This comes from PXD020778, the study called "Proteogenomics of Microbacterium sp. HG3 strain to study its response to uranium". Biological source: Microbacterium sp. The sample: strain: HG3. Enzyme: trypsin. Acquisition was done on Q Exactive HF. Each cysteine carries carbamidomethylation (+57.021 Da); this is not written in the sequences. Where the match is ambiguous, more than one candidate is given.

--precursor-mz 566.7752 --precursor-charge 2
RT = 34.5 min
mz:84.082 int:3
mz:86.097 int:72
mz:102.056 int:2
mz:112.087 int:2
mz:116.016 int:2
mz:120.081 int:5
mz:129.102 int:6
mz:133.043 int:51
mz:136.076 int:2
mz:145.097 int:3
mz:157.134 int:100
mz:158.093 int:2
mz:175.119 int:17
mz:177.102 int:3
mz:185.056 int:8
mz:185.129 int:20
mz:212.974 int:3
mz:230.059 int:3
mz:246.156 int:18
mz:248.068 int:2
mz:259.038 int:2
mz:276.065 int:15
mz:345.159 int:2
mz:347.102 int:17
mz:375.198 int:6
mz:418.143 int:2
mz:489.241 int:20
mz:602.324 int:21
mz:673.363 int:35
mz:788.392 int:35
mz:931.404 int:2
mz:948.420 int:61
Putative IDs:
1) AICDALNEAR (secure, 99%)
Modifications: only the fixed ones
Molecular formula: C45H77N15O17S
Precursor mass error: +1.4 ppm
Cleavages seen: 8 of 9
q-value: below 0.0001
Order not fixed by the main ion series: A1-I2
Peak annotations: 157.134 a2; 86.097 Imm-L/I; 948.420 y8; 133.043 Imm-C(cam); 788.392 y7; 673.363 y6; 602.324 y5; 185.129 b2; 489.241 y4; 246.156 y2; 347.102 CDA internal; 175.119 y1; 276.065 CD internal; 375.198 y3; 248.068 CD-CO internal; 345.159 b3; 112.087 Imm-R-NH3; 158.093 y1-NH3; 102.056 Imm-E